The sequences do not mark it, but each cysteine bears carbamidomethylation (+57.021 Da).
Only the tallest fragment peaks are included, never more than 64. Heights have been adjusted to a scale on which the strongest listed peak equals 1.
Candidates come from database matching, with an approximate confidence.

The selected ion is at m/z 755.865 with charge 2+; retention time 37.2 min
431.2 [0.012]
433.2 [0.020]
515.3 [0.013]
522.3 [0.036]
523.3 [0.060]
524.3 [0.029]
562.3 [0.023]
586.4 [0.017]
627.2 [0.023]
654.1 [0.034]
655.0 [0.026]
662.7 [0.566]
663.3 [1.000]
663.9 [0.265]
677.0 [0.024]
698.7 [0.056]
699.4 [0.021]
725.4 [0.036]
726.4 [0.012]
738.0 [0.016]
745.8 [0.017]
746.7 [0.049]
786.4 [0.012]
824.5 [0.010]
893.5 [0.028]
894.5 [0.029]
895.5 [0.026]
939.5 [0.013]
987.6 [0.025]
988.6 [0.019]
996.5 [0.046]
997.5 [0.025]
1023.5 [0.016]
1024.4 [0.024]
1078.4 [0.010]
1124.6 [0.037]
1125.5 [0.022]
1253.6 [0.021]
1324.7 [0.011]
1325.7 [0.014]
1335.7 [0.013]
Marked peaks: 433.2: y4, 562.3: y5 +E, 725.4: y6 +Y, 996.5: y9 +GN[Deamidated]V, 1124.6: y11 +GA, 1253.6: y12 +E, 627.2: y12^2, 677.0: y13^2 +V, 786.4: b9, 726.4: y6 M+1, 997.5: y9 M+1, 1125.5: y11 M+1
Rank 1: SAVEGAGN[Deamidated]VYESAQK
Conf.: 0.90
Mods: deamidation on N8
Molecular formula: C63H99N17O26
Calculated mass: 1509.6947 Da
Explained intensity: 11%
Backbone bonds with an ion: 7 of 14
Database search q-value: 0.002
Order not shown by the fragments: S1-A2, G5-A6, G7-V9, S12-K15

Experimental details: Sample details: organism: Azotobacter chroococcum; strain: NCIMB 8003; material: cells. Proteolysis: trypsin. Mass spectrometer Orbitrap Fusion, fragmentation CID. Fragment tolerance: 0.5 m/z.